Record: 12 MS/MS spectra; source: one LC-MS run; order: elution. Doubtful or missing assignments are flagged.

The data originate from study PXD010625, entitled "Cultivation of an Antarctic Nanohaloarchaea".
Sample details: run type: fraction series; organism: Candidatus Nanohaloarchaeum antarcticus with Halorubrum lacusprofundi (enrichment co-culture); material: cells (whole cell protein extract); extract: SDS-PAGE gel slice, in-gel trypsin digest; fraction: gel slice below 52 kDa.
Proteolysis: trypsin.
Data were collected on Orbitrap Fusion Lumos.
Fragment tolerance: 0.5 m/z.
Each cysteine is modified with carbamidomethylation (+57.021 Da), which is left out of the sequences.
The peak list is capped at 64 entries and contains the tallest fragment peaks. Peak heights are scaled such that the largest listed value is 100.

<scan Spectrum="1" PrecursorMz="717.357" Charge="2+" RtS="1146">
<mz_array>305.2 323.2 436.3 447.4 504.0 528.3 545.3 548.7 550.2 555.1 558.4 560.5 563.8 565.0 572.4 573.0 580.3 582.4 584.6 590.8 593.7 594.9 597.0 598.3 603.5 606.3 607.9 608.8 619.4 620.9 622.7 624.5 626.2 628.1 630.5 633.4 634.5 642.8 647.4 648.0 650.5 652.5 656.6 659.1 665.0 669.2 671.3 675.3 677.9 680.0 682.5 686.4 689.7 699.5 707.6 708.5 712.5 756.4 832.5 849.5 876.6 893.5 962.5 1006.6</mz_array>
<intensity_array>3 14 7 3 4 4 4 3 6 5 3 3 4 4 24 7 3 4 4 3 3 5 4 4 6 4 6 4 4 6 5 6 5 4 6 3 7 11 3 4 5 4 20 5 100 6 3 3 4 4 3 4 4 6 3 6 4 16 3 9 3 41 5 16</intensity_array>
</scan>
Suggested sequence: unknown

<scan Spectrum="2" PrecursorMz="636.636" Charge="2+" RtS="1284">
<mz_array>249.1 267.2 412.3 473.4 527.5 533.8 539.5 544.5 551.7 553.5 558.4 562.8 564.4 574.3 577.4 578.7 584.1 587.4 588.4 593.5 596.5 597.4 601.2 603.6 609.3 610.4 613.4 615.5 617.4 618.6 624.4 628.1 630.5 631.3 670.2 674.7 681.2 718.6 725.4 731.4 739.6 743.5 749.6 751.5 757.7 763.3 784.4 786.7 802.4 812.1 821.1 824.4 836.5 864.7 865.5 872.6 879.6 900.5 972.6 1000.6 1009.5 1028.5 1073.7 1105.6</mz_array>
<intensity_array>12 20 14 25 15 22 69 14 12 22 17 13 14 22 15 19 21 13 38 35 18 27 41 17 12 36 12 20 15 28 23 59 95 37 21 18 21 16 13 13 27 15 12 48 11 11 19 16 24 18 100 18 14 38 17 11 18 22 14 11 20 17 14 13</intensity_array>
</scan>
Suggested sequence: unknown

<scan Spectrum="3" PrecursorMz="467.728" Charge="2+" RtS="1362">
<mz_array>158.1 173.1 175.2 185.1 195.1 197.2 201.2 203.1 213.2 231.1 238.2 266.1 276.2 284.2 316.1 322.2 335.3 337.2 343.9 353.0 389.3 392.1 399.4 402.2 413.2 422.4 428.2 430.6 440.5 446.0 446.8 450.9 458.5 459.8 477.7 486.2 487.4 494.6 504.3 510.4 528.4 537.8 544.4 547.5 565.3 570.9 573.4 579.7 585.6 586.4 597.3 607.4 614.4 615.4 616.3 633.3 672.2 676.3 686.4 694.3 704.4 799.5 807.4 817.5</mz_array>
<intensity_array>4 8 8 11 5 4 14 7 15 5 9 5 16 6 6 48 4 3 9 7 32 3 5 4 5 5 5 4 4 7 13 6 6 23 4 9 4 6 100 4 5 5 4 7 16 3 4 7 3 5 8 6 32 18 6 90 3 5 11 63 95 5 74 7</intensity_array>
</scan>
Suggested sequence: ETAEDLTR
Estimated confidence: confident
Marked peaks:
ion	m/z
y4	504.3
y6	704.4
y5	633.3
y3	389.3
y2	276.2
b2-H2O	213.2
y6-H2O	686.4
y4-H2O	486.2
y6-H2O 2+	343.9
y1	175.2
a2	203.1
b3-H2O	284.2
b2	231.1
b4-H2O	413.2
y1-NH3	158.1

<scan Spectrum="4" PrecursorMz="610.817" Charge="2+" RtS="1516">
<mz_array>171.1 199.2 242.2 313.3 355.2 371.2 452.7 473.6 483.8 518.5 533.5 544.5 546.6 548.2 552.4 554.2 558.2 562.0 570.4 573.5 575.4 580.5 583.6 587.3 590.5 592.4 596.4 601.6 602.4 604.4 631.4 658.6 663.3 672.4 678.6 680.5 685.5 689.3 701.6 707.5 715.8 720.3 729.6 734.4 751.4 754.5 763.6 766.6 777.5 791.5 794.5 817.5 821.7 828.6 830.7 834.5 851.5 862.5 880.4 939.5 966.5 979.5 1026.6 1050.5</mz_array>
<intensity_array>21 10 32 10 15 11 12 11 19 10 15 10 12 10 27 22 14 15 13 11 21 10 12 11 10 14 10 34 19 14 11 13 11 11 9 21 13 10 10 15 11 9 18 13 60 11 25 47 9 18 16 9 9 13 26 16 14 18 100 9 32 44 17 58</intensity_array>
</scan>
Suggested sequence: GIAVEAQYQNK
Estimated confidence: confident
Marked peaks:
ion	m/z
y7	880.4
y6	751.4
y9	1050.5
y8	979.5
parent-H2O 2+	601.6
b3	242.2
y4	552.4
y5	680.5
b2	171.1
y7-H2O	862.5
y6-NH3	734.4
y3-H2O	371.2
a4	313.3

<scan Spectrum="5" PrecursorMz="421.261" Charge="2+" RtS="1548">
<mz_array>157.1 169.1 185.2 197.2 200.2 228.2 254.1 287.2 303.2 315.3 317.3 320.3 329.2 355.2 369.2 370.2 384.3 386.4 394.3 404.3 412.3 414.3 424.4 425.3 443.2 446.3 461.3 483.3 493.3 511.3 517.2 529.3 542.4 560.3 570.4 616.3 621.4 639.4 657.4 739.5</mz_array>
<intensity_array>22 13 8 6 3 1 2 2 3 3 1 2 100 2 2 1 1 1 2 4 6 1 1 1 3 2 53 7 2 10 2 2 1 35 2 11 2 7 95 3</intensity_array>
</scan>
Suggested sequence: ALPVGTGVK
Estimated confidence: fairly confident
Marked peaks:
ion	m/z
y7 2+	329.2
y7	657.4
y5	461.3
y6	560.3
a2	157.1
a6	511.3
b2	185.2
y7-H2O	639.4
parent-H2O 2+	412.3
y4	404.3
y3	303.2
y5-H2O	443.2

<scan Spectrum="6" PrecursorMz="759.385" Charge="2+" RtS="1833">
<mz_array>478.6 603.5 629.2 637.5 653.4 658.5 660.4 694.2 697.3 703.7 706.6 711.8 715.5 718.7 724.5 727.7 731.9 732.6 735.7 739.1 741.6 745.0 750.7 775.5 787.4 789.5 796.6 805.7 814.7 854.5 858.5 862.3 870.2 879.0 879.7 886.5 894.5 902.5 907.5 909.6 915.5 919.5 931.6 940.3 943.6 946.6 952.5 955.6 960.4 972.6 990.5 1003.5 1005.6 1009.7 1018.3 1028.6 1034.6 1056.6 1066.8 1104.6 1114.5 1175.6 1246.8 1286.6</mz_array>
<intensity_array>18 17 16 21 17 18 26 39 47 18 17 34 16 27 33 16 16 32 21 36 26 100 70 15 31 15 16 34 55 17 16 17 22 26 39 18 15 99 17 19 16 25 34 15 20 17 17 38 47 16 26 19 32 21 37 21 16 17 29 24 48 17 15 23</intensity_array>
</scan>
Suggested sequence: no peptide assigned

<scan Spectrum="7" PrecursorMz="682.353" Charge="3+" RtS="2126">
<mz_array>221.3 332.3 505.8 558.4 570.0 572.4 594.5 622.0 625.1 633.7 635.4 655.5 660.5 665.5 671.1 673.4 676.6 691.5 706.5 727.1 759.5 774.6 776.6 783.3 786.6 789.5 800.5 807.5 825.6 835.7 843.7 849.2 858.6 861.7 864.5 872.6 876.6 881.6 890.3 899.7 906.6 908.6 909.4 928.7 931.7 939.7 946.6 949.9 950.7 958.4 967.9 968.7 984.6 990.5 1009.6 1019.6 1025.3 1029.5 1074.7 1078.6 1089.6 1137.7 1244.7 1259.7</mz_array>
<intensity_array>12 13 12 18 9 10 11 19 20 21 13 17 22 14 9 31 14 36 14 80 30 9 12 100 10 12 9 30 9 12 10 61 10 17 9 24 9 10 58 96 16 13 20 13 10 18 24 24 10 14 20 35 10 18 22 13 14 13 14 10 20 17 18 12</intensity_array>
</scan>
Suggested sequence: FTTMLADQGAHIVGIDISR
Estimated confidence: leaning
Marked peaks:
ion	m/z
y15 2+	783.3
y17-H2O 2+ or b8-H2O	890.3
y7	759.5
y18 2+	949.9
y8	872.6
y6	660.5
y9	1009.6
y12 2+ or y18 3+	633.7
y11	1137.7
parent-H2O 3+	676.6
b6	665.5
b3-H2O	332.3
b8	908.6
a2	221.3
b5	594.5

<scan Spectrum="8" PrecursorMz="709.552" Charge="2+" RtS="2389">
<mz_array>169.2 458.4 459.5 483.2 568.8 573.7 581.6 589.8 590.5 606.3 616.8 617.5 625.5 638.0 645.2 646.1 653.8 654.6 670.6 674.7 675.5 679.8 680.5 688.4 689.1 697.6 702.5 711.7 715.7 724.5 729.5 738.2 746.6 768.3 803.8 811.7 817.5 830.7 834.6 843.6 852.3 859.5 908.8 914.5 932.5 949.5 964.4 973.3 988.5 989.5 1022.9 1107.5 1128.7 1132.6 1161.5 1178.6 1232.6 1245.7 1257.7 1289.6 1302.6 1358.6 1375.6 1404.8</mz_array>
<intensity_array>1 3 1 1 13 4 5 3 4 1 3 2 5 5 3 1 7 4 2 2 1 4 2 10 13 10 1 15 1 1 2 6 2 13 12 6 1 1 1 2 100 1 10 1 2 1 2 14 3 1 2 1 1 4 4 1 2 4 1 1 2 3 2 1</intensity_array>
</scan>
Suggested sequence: no peptide assigned

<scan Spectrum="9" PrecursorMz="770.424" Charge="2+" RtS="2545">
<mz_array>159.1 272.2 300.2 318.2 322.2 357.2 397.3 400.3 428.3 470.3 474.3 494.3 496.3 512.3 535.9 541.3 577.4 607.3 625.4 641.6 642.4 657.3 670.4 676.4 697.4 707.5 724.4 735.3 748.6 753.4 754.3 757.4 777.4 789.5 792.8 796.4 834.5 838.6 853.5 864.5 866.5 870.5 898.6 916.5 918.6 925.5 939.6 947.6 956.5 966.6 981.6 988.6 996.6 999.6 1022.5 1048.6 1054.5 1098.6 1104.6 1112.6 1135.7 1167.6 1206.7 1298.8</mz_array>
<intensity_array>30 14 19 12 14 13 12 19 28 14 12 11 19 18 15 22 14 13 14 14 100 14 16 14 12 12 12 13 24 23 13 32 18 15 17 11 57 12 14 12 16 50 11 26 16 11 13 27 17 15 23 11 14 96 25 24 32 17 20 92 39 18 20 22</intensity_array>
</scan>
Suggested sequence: AGLWLELDPADLVK
Estimated confidence: confident
Marked peaks:
ion	m/z
y6	642.4
y9	999.6
y10	1112.6
y8	870.5
y7	757.4
W immonium	159.1
b4	428.3
b10-H2O	1048.6
y9-H2O	981.6
b5	541.3
y11	1298.8
a4	400.3
b6	670.4
y6-NH3	625.4
y8-NH3	853.5
y4	474.3
b8	898.6

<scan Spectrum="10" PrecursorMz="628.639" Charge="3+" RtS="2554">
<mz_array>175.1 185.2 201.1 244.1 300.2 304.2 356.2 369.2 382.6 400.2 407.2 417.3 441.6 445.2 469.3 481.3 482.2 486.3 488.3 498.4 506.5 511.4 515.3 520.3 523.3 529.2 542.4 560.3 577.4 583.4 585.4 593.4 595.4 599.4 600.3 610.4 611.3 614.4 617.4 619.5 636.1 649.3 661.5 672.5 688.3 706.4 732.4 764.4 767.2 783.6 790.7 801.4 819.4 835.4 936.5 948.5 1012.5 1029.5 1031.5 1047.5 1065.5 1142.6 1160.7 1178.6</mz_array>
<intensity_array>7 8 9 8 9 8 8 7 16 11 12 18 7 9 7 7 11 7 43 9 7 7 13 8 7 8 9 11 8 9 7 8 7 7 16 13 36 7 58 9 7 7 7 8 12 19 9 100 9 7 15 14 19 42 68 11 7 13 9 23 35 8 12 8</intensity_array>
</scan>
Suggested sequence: EAVYDQLETAFEALER
Estimated confidence: confident
Marked peaks:
ion	m/z
y6	764.4
y8	936.5
y5	617.4
y4	488.3
y7	835.4
y9	1065.5
y9-H2O	1047.5
b6	706.4
b7	819.4
y3	417.3
y5-NH3	600.3
b7-H2O	801.4
b6-H2O	688.3
y10-H2O	1160.7
y3-NH3	400.2
b5-H2O	560.3
b8	948.5
b9-H2O	1031.5
b3	300.2
b2	201.1
b4-H2O	445.2
y2	304.2
y10	1178.6
y1	175.1
y5-H2O	599.4

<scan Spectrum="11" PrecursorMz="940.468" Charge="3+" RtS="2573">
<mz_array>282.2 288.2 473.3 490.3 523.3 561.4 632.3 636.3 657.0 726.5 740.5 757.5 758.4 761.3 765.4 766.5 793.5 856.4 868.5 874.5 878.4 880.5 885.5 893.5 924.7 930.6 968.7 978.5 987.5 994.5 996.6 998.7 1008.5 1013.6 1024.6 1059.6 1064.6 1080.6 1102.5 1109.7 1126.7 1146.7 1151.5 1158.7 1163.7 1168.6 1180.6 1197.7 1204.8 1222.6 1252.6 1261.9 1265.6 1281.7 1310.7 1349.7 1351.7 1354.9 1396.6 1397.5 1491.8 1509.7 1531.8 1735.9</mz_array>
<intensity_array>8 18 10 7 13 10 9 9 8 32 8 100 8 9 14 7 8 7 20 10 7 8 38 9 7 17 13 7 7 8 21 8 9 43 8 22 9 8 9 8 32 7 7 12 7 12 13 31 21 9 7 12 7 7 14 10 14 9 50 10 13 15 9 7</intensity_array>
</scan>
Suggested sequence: MYLDLEQDCIDLLALQQPVASDLR
Estimated confidence: confident
Marked peaks:
ion	m/z
y7	757.5
b11	1396.6
y9	1013.6
y8	885.5
y10	1126.7
y11	1197.7
y9-NH3	996.6
y8-NH3	868.5
y2	288.2
b12	1509.7
b6	765.4
y12	1310.7
b4	523.3
y11-NH3	1180.6
b9	1168.6
y4-NH3	473.3
b11 iso1	1397.5
y5	561.4
b7	893.5
b5	636.3
b8	1008.5
y10-NH3	1109.7
y7-NH3	740.5
y7 iso1	758.4
b18 2+	1080.6
b6 iso1	766.5
b9-NH3	1151.5
y4	490.3
b10	1281.7

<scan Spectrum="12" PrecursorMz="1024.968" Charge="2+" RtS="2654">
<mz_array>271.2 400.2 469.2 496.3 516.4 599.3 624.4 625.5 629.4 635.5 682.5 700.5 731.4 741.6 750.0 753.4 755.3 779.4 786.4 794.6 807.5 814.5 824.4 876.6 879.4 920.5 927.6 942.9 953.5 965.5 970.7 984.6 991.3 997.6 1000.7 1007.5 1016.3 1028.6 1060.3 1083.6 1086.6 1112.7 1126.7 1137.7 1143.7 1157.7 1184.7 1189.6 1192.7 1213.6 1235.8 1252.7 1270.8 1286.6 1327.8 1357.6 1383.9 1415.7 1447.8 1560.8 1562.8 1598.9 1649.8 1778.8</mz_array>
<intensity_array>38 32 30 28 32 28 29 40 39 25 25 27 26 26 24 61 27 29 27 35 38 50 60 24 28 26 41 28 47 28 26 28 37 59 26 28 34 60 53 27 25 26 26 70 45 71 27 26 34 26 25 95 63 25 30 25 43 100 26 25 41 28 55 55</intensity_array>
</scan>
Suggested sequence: NGVESFYDLAEAGAEAMFK
Estimated confidence: confident
Marked peaks:
ion	m/z
y13	1415.7
y12	1252.7
y11	1137.7
y7	753.4
y8	824.4
y16	1778.8
y15	1649.8
y9	953.5
y14	1562.8
y5	625.5
b3	271.2
parent-H2O 2+	1016.3
b4	400.2
b5-H2O	469.2
b7-H2O	779.4
y4	496.3
b9-H2O or y10-NH3	1007.5